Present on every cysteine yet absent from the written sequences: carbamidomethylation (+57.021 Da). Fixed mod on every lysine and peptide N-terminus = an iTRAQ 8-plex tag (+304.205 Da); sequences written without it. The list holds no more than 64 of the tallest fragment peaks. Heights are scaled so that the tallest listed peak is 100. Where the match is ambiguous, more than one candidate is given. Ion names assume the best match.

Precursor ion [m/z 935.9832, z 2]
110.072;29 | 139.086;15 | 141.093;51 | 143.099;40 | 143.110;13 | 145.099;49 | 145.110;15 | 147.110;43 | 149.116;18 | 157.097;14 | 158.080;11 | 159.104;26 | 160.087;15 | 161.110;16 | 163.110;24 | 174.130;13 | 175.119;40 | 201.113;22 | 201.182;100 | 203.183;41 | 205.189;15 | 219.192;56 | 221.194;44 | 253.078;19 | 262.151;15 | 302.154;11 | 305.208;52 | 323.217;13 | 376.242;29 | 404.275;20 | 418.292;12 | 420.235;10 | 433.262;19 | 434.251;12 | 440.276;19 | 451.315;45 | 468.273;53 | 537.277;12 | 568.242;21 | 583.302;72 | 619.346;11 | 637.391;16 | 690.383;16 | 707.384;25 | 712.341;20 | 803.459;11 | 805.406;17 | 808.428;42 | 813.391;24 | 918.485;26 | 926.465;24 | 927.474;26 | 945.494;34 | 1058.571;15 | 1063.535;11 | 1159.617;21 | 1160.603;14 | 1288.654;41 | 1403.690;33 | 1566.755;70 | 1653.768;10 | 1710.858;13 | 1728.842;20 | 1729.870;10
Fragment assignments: 175.119 y1 | 262.151 y2 | 537.277 y4 | 707.384 y6 | 808.428 y7 | 945.494 y8 | 1058.571 y9 | 1159.617 y10 | 1288.654 y11 | 1403.690 y12 | 468.273 b1 | 583.302 b2 | 712.341 b3 | 813.391 b4 | 926.465 b5 | 1063.535 b6 | 805.406 b11^2 | 440.276 a1 | 927.474 p-17^2 | 110.072 immonium H
Assignment: YDETLHTGLFQSR
Match probability: 99%
Calculated monoisotopic mass: 1869.9528 Da | Mass error: -0.5 ppm | Backbone bonds with an ion: 10 of 12 | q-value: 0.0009 | Measured neutral mass: 1869.952 Da | Stretches of unproven order: G8-L9, F10-Q11

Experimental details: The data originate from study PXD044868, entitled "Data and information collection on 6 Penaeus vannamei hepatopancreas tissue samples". Sampled organism(s): Penaeus vannamei. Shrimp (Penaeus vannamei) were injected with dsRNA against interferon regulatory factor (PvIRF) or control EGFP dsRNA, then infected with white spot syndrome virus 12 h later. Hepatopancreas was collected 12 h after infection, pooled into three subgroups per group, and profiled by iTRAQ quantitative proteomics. Conditions of this sample: material: hepatopancreas; treatment: white spot syndrome virus infection; time: 12 h post infection. The digest was prepared with trypsin. Spectra were acquired on Q Exactive HF.